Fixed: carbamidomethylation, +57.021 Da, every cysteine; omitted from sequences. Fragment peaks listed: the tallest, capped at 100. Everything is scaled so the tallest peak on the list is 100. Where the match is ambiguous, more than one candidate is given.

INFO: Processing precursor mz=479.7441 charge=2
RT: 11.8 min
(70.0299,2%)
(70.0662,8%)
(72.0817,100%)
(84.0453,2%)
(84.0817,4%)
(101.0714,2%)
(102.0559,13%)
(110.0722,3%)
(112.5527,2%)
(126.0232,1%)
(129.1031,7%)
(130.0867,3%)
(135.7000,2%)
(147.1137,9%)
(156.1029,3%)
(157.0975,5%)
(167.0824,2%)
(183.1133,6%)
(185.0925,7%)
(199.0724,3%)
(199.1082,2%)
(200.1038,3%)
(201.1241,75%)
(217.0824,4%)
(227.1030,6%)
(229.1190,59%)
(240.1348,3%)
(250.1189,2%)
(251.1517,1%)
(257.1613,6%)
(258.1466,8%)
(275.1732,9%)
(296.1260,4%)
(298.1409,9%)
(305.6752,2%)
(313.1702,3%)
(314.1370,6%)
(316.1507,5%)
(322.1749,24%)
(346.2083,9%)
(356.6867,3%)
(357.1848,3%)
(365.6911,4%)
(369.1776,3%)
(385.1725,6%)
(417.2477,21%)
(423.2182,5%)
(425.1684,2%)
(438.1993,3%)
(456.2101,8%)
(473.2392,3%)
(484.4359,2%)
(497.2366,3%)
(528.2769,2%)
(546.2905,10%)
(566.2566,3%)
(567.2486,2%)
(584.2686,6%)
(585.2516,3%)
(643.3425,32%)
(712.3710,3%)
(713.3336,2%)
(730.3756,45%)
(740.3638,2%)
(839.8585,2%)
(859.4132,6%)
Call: VESPEAAQK
Reliability: 0.99
Alternative assignments: -
Modifications: none
Chemical formula: C40H67N11O16
Precursor mass error: -3.2 ppm
Explained intensity: 88%
Backbone bonds with an ion: 8 of 8
Source protein: Mitochondrial acidic protein MAM33 (FUG_LOCUS244940, A0A2H3FM51)
Measured neutral mass: 957.474 Da
Residues whose order the peaks leave open: none
Annotated peaks:
mz,ion
147.1137,y(1)
275.1732,y(2)
346.2083,y(3)
417.2477,y(4)
546.2905,y(5)
643.3425,y(6)
322.1749,y(6) 2+
730.3756,y(7)
365.6911,y(7) 2+
859.4132,y(8)
229.1190,b(2)
316.1507,b(3)
129.1031,y(1)-H2O
130.0867,y(1)-NH3
257.1613,y(2)-H2O
258.1466,y(2)-NH3
528.2769,y(5)-H2O
313.1702,y(6)-H2O 2+
712.3710,y(7)-H2O
356.6867,y(7)-H2O 2+
298.1409,b(3)-H2O
201.1241,a(2)
157.0975,internal-SP-CO
167.0824,internal-SP-H2O
185.0925,internal-SP
199.0724,internal-ES-H2O
199.1082,internal-PE-CO
200.1038,internal-AQ
217.0824,internal-ES
227.1030,internal-PE
296.1260,internal-ESP-H2O
314.1370,internal-ESP
369.1776,internal-PEAA
385.1725,internal-SPEA
497.2366,internal-PEAAQ
70.0662,P immonium
72.0817,V immonium
84.0453,E-H2O immonium
84.0817,K-NH3 immonium
101.0714,Q immonium
102.0559,E immonium

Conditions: Sampled organism(s): Fusarium graminearum. Experimental condition: extract: stress granule-enriched fraction. Proteins were cut into peptides with trypsin. Spectra were acquired on Q Exactive.